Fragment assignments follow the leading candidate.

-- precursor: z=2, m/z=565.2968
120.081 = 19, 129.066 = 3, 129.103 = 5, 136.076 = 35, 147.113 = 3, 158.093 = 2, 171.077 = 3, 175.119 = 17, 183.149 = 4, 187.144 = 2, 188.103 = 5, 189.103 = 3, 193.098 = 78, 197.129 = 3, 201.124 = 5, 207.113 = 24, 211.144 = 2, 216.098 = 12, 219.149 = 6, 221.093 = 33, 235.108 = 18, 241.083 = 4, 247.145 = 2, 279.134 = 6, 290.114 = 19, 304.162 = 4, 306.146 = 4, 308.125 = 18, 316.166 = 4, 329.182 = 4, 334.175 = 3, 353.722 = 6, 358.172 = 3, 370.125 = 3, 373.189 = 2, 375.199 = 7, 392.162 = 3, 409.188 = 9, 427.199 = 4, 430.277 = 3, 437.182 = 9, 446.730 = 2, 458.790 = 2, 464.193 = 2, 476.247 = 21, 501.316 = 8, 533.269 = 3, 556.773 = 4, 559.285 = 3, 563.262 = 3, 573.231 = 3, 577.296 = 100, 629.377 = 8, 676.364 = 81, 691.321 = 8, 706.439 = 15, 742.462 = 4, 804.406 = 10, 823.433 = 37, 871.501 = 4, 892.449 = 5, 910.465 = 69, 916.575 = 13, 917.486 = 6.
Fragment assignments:
* 175.119 = y1
* 430.277 = y4
* 501.316 = y5
* 629.377 = y6
* 742.462 = y7
* 871.501 = y8
* 158.093 = y1-NH3
* 241.083 = b2-H2O
* 370.125 = b3-H2O
Top hit: EEELQAALAR
Chance of being right: 0.90
PTMs: none
Theoretical neutral mass: 1128.5775 Da
Precursor error: +1.4 ppm
Bonds covered: 6 of 9
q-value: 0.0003
Precursor neutral mass: 1128.579 Da
Apparently also in the isolation window: GYSFVTTAER, 2+, precursor 565.78. Ions: b2 221.093, y2 304.162, b3 308.125, y3 375.199, y4 476.247, y5 577.296, y6 676.364, y7 823.433, y8 910.465

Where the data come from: Source species: Danio rerio. Experimental condition: material: gastrointestinal tract. The sample was digested using trypsin. MS instrument: Q Exactive HF | fragmentation: HCD.